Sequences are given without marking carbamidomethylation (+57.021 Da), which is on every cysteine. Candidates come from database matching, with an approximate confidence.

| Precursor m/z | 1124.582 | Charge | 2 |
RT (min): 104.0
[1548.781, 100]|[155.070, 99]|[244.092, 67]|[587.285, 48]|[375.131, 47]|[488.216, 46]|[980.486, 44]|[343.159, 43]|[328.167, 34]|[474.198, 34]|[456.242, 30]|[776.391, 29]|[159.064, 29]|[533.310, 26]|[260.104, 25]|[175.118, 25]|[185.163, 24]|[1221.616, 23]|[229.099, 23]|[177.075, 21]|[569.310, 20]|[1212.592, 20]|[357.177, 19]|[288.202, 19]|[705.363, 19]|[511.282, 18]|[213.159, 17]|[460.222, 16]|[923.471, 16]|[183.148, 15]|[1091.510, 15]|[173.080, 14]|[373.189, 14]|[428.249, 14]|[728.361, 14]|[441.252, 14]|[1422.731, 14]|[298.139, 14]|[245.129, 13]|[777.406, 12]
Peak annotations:
533.310,y4
705.363,y6 +GD
776.391,y7 +A
923.471,y8 +F
980.486,y9 +G
1221.616,y11 +LQ
1548.781,y14 +PMV
213.159,b2 +VI
456.242,b5 +DGA
587.285,b6 +M
1091.510,y10-NH3
185.163,a2
428.249,a5
244.092,int(DGA)
260.104,int(GAM)
328.167,int(PMV)
357.177,int(IDGA)
373.189,int(GAML)
375.131,int(DGAM)
441.252,int(LPMV)
569.310,int(PMVLQ)
Top candidate: VIDGAMLPMVLQGFAGDCLLK - 90%
Mods: only the fixed ones
Molecular formula: C100H166N24O28S3
Bond coverage: 10 of 20
From protein: Uncharacterized protein (NITMOv2_2092, A0A0K2GCD0)
Protein positions: 98-118
Taxon: Nitrospira moscoviensis
Stretches of unproven order: V1-I2, D3-A5, P8-V10, L11-Q12, G16-D17, C18-K21

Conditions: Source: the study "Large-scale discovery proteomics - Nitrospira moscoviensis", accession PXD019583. The sample material stems from Nitrospira moscoviensis. The sample: run type: fraction series; strain: M-1; genome: NZ_CP011801.1; material: cells; medium: NOB mineral salts medium with nitrite; setting: membrane bioreactor, steady state; extract: soluble protein fraction, high pH reversed-phase fractionated; fraction: high pH fraction 8. The enzyme used for digestion was trypsin. Measured on Q Exactive.